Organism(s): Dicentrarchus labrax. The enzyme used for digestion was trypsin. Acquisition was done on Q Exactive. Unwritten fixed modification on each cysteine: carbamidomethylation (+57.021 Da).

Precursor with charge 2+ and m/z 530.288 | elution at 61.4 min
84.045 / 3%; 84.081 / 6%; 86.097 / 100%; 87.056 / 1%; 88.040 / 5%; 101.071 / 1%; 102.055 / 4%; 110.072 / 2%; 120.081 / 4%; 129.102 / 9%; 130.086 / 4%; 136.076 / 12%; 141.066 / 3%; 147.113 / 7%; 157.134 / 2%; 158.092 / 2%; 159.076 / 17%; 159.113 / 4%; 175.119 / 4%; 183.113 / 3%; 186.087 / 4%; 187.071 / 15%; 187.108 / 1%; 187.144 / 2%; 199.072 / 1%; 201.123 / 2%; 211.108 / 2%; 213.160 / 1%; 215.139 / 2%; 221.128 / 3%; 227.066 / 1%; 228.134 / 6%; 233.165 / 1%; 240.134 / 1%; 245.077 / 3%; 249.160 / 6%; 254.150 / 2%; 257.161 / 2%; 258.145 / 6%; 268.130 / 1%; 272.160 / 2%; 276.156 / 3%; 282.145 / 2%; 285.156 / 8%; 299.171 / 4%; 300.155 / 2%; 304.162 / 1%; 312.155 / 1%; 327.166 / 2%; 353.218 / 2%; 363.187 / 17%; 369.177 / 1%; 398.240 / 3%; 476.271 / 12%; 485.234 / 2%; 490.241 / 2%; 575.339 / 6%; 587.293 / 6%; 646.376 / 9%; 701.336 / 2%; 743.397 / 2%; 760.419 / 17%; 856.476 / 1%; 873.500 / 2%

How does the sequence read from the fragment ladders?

A precursor at m/z 530.288 with charge 2+ means a neutral mass of 1058.561 Da.

Stepping through the y ions from the C-terminus, beginning from water plus a proton (19.018):
y1 147.113: +128.095 = K
y2 276.156: +129.043 = E
y3 363.187: +87.031 = S
y4 476.271: +113.084 = L/I
y5 575.339: +99.068 = V
y6 646.376: +71.037 = A
y7 760.419: +114.043 = N
y8 873.500: +113.081 = L/I
Gap from the last y ion to MH+: 186.07 = a gap consistent with W, or A + D, or E + G

The b ladder begins at 1.007 (a proton) and is read from the N-terminus:
b 187.071: +186.064 = a gap consistent with W, or A + D, or E + G
b 300.155: +113.084 = L/I
b 485.234: +185.079 = a gap consistent with A + N, or G + Q

What the steps support is [186.064]LNAVLSEK; they leave the rest open. I and L are not distinguished.

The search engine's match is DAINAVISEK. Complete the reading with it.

DA accounts for the 186.064 gap (calc. 186.064).
Peptide mass: 1058.561 Da (calculated).

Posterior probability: 0.99
Peaks accounted for: 84.045 -> immonium E-H2O; 84.081 -> immonium K-NH3; 86.097 -> immonium L/I; 87.056 -> immonium N; 88.040 -> a1; 102.055 -> immonium E; 129.102 -> y1-H2O; 130.086 -> y1-NH3; 147.113 -> y1; 158.092 -> internal NA-CO; 159.076 -> a2; 183.113 -> internal IS-H2O; 186.087 -> internal NA; 187.071 -> b2; 201.123 -> internal IS; 213.160 -> internal VI; 228.134 -> internal IN; 258.145 -> y2-H2O; 272.160 -> a3; 276.156 -> y2; 282.145 -> b3-H2O; 285.156 -> internal NAV; 299.171 -> internal AIN; 300.155 -> b3; 363.187 -> y3; 398.240 -> internal INAV; 476.271 -> y4; 485.234 -> b5; 575.339 -> y5; 646.376 -> y6; 743.397 -> y7-NH3; 760.419 -> y7; 856.476 -> y8-NH3; 873.500 -> y8